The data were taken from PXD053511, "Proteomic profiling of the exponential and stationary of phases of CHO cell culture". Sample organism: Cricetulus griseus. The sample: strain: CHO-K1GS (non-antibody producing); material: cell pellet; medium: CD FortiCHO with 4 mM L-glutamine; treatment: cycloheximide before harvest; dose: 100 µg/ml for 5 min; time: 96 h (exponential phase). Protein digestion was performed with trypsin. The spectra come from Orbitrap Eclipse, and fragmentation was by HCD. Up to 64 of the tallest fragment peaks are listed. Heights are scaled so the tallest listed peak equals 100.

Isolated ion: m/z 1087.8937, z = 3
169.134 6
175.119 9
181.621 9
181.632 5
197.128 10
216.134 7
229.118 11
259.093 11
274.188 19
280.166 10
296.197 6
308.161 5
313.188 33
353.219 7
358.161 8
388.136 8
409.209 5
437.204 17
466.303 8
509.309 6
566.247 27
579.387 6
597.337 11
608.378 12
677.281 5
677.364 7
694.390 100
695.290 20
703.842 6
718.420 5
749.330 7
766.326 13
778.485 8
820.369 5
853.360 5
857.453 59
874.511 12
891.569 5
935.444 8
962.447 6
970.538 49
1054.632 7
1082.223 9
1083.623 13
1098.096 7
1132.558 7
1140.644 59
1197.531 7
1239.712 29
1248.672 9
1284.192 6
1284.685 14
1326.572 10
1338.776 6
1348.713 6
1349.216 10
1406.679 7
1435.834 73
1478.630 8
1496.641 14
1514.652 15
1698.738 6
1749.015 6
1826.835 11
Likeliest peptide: [Gln->pyro-Glu]-QPVEEEASSKEESTPSKPVVGIIYPPPEVR
Estimated confidence: 99%
Calculated mass: 3260.6453 Da
Mass error: +4.3 ppm
Matched intensity: 90%
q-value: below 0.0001
Protein match: Splicing factor 3A subunit 1 (Sf3a1, G3I142)
Residues: 21-50
Taxon: Cricetulus griseus
Observed mass: 3260.659 Da
Stretches of unproven order: Q1-V3, S9-E11, S13-T14, P15-S16, P26-E28
Annotated peaks: 694.390 = y6+, 1435.834 = y13+, 857.453 = y7+, 1140.644 = y10+, 970.538 = y8+, 313.188 = int. PSK, 1239.712 = y11+, 566.247 = b5+, 695.290 = b6+, 274.188 = y2+, 437.204 = b4+, 1514.652 = b14+, 1496.641 = b14-H2O+, 1284.685 = y24++ isotope, 1083.623 = y9+, 766.326 = b7+, 608.378 = int. PSKPVV, 874.511 = y16++, 597.337 = y5+, 1826.835 = b17+, 229.118 = int. VE, 259.093 = int. EE, 1349.216 = y25++ isotope, 280.166 = a3+, 197.128 = int. PV, 1326.572 = b12+, 1082.223 = p-NH3+++, 175.119 = y1+, 1248.672 = y23++, 466.303 = int. PVVGI, 388.136 = int. EEE, 358.161 = int. VEE, 1197.531 = b11+, 216.134 = int. SK, 353.219 = int. PVVG, 677.364 = y6-NH3+, 1284.192 = y24++, 579.387 = int. PVVGII, 1338.776 = y12+, 296.197 = int. PVV, 1698.738 = b16+, 169.134 = int. PV-CO, 509.309 = int. PSKPV, 1348.713 = y25++, 962.447 = b18++, 853.360 = b8+, 308.161 = b3+, 409.209 = a4+, 677.281 = b6-H2O+, 718.420 = y13++